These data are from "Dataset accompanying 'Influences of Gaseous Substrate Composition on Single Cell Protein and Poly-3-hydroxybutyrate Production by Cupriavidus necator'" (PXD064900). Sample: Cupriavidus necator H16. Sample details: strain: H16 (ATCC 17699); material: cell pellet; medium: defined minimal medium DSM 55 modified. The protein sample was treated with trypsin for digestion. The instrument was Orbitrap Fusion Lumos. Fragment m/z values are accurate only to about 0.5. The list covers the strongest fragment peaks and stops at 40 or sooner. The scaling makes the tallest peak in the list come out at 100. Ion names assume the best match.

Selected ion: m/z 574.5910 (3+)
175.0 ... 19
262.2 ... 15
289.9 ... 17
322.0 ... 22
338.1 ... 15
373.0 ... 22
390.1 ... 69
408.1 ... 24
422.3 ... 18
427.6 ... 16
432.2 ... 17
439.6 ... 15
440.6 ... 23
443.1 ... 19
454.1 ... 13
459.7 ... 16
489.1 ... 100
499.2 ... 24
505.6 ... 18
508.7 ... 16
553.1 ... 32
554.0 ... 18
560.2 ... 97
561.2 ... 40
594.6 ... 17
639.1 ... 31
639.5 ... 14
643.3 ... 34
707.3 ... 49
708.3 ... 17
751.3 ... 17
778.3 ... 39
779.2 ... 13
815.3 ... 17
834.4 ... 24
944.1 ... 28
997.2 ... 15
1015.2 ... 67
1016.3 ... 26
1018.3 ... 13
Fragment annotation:
175.0  y1 +R
262.2  y2 +S
390.1  y3 +Q
489.1  y4 +V
560.2  y5 +A
707.3  y6 +M[Oxidation]
778.3  y7 +A
454.1  y8++ +E
553.1  b6
815.3  b8 +M[Oxidation]D
408.1  b8++
1015.2  b10 +EA
508.7  b10++
499.2  b10-H2O++
561.2  y5 M+1
708.3  y6 M+1
779.2  y7 M+1
1016.3  b10 M+1
ID: SGIAHSM[Oxidation]DEAM[Oxidation]AVQSR
Posterior probability: 99%
Mods: oxidation on M7 and oxidation on M11
Error: +0.2 ppm
Explained intensity: 61%
Bonds covered: 9 of 15
Residues whose order the peaks leave open: S1-S6, M7-D8